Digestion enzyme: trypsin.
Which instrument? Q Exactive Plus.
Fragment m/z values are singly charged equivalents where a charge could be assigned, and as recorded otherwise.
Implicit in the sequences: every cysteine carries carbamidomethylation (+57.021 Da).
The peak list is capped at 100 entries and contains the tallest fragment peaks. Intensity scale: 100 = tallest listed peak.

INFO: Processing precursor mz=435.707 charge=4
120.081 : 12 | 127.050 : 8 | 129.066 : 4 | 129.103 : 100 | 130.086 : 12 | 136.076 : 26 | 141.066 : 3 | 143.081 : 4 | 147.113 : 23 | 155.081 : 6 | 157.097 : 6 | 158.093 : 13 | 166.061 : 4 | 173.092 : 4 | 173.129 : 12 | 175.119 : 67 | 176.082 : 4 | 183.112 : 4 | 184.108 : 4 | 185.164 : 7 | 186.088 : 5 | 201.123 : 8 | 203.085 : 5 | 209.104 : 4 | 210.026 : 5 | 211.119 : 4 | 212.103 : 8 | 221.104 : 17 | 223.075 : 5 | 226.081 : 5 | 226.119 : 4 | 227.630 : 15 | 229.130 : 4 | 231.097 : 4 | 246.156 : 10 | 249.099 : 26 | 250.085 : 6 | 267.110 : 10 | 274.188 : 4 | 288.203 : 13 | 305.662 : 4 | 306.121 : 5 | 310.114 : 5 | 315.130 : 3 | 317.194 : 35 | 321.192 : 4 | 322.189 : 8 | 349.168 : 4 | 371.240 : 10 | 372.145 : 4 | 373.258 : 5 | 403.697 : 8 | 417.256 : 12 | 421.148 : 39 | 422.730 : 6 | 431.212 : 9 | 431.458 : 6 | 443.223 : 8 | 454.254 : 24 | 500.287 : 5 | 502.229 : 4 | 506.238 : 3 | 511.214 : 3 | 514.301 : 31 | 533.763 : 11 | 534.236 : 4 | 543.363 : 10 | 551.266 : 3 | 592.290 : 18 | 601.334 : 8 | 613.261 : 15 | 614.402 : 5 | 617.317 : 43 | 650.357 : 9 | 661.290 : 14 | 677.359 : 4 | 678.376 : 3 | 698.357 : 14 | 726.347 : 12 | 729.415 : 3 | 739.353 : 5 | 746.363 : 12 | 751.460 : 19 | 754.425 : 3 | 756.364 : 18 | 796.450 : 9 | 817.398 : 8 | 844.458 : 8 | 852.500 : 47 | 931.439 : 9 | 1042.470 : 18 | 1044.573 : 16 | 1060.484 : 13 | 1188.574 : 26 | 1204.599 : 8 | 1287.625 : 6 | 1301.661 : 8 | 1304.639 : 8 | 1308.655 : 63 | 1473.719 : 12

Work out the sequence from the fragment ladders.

Precursor: m/z 435.707; charge: 4+; neutral mass: 1738.799 Da.

The y series goes from the C-terminus, and its starting value is water plus a proton (19.018):
y1 175.119: +156.101 = R
y2 246.156: +71.037 = A
y3 317.194: +71.038 = A
y4 454.254: +137.060 = H
y5 617.317: +163.063 = Y
y6 746.363: +129.046 = E
y7 817.398: +71.035 = A
y8 931.439: +114.041 = N
y9 1060.484: +129.045 = E
y10 1188.574: +128.090 = K
y11 1301.661: +113.087 = L/I
y13 1473.719: +172.058 = possibly D + G
Going from the last y ion to the whole peptide (MH+): 266.09 = possibly E + H

Combined: {266.09}{172.058}LKENAEYHAAR. These steps give only the mass of each gap. L is written for L/I.

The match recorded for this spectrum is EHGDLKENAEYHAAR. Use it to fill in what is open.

266.09: EH, 266.102 by calculation
172.058: GD, 172.048 by calculation
Whole peptide: calculated 1738.802 Da, measured 1738.799.

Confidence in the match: 99%
Assignments: [(136.076, "imm Y"), (158.093, "y1-NH3"), (175.119, "y1"), (227.630, "y4²⁺"), (229.130, "y2-NH3"), (246.156, "y2"), (249.099, "b2-H2O"), (267.110, "b2"), (306.121, "b3-H2O"), (310.114, "int HGD"), (315.130, "int ENA"), (317.194, "y3"), (421.148, "b4-H2O"), (443.223, "int KENA"), (454.254, "y4"), (534.236, "b5-H2O"), (617.317, "y5"), (746.363, "y6"), (817.398, "y7"), (931.439, "y8"), (1042.470, "y9-H2O"), (1060.484, "y9"), (1188.574, "y10"), (1301.661, "y11"), (1473.719, "y13")]